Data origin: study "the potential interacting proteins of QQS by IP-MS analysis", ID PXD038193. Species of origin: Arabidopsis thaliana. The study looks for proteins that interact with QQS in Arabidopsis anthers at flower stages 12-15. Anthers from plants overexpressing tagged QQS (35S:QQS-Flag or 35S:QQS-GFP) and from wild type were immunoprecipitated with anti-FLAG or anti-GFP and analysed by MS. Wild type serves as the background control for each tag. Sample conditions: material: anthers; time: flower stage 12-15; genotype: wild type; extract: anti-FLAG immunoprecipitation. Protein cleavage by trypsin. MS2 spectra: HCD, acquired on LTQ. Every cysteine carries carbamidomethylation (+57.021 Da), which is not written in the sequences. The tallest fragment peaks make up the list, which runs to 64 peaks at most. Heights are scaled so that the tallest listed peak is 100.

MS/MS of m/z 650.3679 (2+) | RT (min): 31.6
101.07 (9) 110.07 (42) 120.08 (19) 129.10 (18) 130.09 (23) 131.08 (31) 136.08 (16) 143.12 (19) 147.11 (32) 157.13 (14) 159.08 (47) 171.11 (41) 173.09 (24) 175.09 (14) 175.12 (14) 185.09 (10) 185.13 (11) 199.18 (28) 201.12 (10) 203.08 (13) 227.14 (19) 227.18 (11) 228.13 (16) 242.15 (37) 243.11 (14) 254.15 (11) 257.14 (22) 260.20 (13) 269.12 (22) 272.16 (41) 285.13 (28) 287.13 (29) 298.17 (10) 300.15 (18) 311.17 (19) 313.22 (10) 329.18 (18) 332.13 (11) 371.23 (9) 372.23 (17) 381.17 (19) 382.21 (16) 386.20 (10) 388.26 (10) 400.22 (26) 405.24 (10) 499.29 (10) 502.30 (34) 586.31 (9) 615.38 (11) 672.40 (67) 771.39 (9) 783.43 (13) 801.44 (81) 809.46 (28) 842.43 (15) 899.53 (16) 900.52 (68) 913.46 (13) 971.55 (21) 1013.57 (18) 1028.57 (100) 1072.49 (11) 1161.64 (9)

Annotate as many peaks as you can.
  147.11 y1+ +K
  260.20 y2+ +I
  388.26 y3+ +Q
  502.30 y4+ +N
  615.38 y5+ +I
  672.40 y6+ +G
  801.44 y7+ +E
  900.52 y8+ +V
  971.55 y9+ +A
  1028.57 y10+ +G
  159.08 b2+ +SA
  272.16 b3+ +I
  329.18 b4+ +G
  400.22 b5+ +A
  499.29 b6+ +V
  129.10 y1-H2O+
  130.09 y1-NH3+
  371.23 y3-NH3+
  783.43 y7-H2O+
  254.15 b3-H2O+
  311.17 b4-H2O+
  382.21 b5-H2O+
  131.08 a2+
  372.23 a5+
  143.12 int IG-CO
  157.13 int AI-CO
  171.11 int IG
  185.13 int AI
  228.13 int IN
  242.15 int QI
  243.11 int NQ
  300.15 int AVE
  101.07 imm(Q)

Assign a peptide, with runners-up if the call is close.
SAIGAVEGINQIK (prob. 99%)

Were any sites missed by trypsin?
There are none.

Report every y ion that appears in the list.
y1, y2, y3, y4, y5, y6, y7, y8, y9 and y10.

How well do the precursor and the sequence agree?
+1.4 ppm, based on a calculated m/z of 650.3670.